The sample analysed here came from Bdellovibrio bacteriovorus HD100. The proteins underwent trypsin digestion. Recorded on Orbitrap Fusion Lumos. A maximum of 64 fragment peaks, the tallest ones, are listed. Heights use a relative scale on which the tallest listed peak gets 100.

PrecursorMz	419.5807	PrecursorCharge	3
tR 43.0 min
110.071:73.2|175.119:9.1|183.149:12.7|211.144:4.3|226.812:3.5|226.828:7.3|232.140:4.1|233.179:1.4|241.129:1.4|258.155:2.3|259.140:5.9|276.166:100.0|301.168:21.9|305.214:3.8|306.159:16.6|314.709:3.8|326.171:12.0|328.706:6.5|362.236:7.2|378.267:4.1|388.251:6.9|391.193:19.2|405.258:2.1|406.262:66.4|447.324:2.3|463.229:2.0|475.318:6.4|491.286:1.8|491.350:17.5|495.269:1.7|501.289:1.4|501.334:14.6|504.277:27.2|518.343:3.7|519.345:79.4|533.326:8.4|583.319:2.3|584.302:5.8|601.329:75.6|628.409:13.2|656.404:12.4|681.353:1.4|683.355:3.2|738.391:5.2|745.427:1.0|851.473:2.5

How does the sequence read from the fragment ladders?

With a charge of 3+, the precursor at m/z 419.5807 amounts to 1255.720 Da as a neutral molecule.

y ions read from the C-terminal end; the starting point is water plus a proton (19.018):
y1 175.119: +156.101 = R
y2 276.166: +101.047 = T
y3 391.193: +115.027 = D
y4 504.277: +113.084 = L/I
y5 601.329: +97.052 = P
y6 738.391: +137.062 = H
y7 851.473: +113.082 = L/I
Beyond the last y ion, up to the whole peptide (MH+): 405.25 = T with the terminal +304.21

b series read N-terminus first; origin at a proton (1.007):
b1 406.262: +405.255 = T with the terminal +304.21
b2 519.345: +113.083 = L/I
b3 656.404: +137.059 = H

The matched sequence, (tmtpro)-TLHPLDTR, has a theoretical mass of 1255.721 Da. The mass differences alone cannot distinguish L from I.

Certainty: very high, 99%
Explained peaks: 276.17 -> y2, 519.35 -> b2, 601.33 -> y5, 110.07 -> Imm-H, 406.26 -> b1, 504.28 -> y4, 301.17 -> y5++, 391.19 -> y3, 491.35 -> a2, 501.33 -> b2-H2O, 628.41 -> a3, 183.15 -> int PL-CO, 656.40 -> b3, 326.17 -> int PLD, 175.12 -> y1, 328.71 -> b3++, 259.14 -> y2-NH3, 584.30 -> y5-NH3, 738.39 -> y6, 211.14 -> int PL, 378.27 -> a1, 305.21 -> whole tag, 851.47 -> y7, 583.32 -> y5-H2O, 258.16 -> y2-H2O, 463.23 -> int HPLD, 491.29 -> b6++